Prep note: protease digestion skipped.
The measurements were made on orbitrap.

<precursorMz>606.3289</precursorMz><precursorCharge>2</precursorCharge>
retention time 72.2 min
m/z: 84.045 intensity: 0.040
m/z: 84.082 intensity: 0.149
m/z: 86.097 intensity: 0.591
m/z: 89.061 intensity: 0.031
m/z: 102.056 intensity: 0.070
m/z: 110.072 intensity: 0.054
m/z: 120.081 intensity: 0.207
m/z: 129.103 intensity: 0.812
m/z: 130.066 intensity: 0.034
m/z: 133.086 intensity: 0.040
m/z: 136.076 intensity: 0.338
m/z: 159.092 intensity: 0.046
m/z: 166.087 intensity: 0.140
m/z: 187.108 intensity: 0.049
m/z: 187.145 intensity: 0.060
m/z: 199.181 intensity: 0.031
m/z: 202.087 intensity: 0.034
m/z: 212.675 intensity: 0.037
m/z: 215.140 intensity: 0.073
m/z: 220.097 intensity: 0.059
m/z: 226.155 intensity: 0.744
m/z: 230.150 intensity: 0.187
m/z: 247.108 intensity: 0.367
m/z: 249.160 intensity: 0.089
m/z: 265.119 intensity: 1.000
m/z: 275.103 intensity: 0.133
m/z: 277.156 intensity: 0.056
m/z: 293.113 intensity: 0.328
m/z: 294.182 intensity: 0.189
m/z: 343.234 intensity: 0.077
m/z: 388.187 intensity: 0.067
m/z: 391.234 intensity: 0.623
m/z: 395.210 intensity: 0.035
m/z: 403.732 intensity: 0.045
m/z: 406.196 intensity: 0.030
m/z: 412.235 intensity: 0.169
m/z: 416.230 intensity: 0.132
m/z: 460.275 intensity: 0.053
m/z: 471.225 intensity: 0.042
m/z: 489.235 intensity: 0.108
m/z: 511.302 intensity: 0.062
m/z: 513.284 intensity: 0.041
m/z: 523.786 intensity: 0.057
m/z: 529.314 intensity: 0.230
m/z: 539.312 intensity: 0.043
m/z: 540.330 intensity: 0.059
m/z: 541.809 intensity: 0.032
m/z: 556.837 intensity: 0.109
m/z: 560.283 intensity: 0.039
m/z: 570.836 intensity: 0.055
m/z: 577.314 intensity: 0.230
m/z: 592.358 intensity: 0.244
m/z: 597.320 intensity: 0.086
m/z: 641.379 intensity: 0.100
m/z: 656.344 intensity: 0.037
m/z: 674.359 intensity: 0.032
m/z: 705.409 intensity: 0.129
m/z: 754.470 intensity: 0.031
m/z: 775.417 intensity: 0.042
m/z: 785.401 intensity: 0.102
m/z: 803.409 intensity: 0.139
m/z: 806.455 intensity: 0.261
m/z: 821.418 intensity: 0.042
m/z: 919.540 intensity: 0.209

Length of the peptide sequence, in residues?
9 amino acid residues.

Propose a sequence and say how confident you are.
1. EYLTKWPKF (prob. 99%)

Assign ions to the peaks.
166.087: y1, 294.182: y2, 391.234: y3, 577.314: y4, 705.409: y5, 806.455: y6, 403.732: y6^2+, 919.540: y7, 460.275: y7^2+, 541.809: y8^2+, 293.113: b2, 406.196: b3, 821.418: b6, 523.786: b8^2+, 277.156: y2-17, 560.283: y4-17, 275.103: b2-18, 388.187: b3-18, 489.235: b4-18, 803.409: b6-18, 102.056: a1, 265.119: a2, 597.320: prec-18^2+, 187.145: internal-LT-28, 215.140: internal-LT, 226.155: internal-PK, 230.150: internal-TK, 343.234: internal-LTK, 412.235: internal-KWP, 416.230: internal-TKW, 513.284: internal-TKWP, 529.314: internal-LTKW, 540.330: internal-KWPK, 84.045: Imm-E-18, 84.082: Imm-K-17, 86.097: Imm-L/I, 120.081: Imm-F, 136.076: Imm-Y, 159.092: Imm-W

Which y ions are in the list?
y1, y2, y3, y4, y5, y6, y7 and y8.

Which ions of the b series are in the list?
b2, b3, b6 and b8.

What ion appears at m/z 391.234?
Peak at m/z 391.234, assigned y3: the last 3 residues (PKF), charge 1+.